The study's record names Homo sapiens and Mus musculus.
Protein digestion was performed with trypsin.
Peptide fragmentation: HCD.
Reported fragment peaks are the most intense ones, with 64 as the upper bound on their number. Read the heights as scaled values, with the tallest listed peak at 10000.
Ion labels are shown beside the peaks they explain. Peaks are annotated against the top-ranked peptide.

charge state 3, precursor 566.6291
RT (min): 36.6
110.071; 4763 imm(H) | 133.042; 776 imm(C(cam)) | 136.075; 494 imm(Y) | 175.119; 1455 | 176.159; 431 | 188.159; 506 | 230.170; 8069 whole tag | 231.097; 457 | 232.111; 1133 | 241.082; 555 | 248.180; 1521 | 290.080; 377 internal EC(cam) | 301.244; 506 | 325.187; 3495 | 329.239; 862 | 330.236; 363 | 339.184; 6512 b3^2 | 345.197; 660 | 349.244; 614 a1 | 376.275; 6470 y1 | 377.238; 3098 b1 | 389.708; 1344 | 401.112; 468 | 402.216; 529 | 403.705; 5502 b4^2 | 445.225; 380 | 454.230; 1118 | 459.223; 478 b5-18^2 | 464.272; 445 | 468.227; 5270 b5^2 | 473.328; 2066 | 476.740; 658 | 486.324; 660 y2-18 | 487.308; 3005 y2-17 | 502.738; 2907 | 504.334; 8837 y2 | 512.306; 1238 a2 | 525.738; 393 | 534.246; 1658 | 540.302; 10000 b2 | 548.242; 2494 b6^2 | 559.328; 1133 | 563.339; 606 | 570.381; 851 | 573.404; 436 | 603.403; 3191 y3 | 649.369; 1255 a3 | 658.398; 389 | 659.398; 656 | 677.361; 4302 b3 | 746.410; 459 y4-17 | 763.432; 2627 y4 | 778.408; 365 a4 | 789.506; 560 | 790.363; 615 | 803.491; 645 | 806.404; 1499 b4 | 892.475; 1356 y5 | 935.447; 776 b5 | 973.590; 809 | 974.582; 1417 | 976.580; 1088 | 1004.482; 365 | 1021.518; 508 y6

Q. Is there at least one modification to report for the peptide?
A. Reportable modification: yes; a TMT 6/10/11-plex tag on the N-terminus, carbamidomethylation on C6 and a TMT 6/10/11-plex tag on K9.

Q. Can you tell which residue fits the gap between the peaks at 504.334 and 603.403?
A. The observed gap, 99.069, agrees with the residue mass of valine (V), 99.068.

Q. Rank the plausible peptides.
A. (tmt)-FYHEEC(cam)VQK(tmt) (prob. 99%)